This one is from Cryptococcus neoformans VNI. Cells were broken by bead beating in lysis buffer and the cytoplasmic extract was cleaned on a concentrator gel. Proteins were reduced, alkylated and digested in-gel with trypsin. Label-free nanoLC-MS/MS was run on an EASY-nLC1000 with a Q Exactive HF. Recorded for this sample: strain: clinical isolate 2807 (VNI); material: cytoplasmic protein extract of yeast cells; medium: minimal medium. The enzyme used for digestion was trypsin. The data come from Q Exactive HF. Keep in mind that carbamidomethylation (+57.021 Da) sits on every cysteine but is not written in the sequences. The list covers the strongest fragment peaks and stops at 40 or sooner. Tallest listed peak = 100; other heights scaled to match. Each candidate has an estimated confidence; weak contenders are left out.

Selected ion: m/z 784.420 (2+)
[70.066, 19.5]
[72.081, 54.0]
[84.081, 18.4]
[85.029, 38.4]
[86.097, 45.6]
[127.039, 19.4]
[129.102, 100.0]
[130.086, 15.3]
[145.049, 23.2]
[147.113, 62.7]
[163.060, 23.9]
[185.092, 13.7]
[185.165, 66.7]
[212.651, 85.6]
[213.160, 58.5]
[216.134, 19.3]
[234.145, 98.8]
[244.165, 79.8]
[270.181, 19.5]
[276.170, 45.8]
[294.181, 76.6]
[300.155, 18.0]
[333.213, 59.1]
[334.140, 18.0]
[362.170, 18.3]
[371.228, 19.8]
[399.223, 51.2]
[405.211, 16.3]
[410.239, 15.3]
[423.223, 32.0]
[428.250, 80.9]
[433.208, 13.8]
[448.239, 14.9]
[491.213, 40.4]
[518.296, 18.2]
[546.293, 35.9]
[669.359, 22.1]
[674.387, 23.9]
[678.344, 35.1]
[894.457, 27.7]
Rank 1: VLGEFKPVSYDVSK (99%)
PTMs: none
Molecular formula: C73H114N16O22
Explained intensity: 62%
Bond coverage: 9 of 13
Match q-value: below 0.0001
Protein: ATP synthase subunit d, mitochondrial (CNAG_07487, J9VLM0)
Observed mass: 1566.825 Da
Order taken from the database: V1-L2, P7-Y10
Fragment ions:
70.066,imm P
72.081,imm V
84.081,imm K-NH3
86.097,imm L/I
129.102,y1-H2O
130.086,y1-NH3
147.113,y1
185.165,a2
213.160,b2
216.134,y2-H2O
234.145,y2
270.181,b3
276.170,int(FK)
300.155,int(LGE)
333.213,y3
334.140,int(GEF)
371.228,a4
399.223,b4
405.211,int(EFK)
448.239,y4
518.296,a5
546.293,b5
674.387,b6
678.344,y12^2
894.457,y8